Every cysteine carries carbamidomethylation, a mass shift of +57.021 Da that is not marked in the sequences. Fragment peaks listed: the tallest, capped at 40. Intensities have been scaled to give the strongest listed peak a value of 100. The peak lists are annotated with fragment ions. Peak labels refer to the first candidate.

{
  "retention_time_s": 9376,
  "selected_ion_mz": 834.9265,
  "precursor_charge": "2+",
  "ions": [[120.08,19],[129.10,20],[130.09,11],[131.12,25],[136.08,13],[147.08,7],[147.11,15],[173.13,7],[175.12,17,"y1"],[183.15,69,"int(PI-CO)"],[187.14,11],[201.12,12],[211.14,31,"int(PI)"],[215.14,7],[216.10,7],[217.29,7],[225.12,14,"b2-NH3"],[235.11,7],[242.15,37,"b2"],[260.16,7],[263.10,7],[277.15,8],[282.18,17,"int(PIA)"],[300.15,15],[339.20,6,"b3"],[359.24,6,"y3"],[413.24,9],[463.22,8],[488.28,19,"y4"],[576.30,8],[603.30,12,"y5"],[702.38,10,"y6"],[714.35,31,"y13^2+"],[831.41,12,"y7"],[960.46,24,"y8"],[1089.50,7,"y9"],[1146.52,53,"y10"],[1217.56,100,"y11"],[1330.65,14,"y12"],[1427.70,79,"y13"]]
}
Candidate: LQPIAGEEEVDEALR (99%)
PTMs: none
Theoretical neutral mass: 1667.8366 Da
Precursor error: +1.1 ppm
Intensity explained: 71%
Backbone bonds with an ion: 12 of 14
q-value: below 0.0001
Taxon: Danio rerio
Residues the ladder does not order: L1-Q2, A13-L14

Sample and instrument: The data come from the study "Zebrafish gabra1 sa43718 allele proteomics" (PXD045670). The specimen is from Danio rerio. Experimental condition: material: whole brain homogenate. Digestion was done with trypsin. MS used: Q Exactive.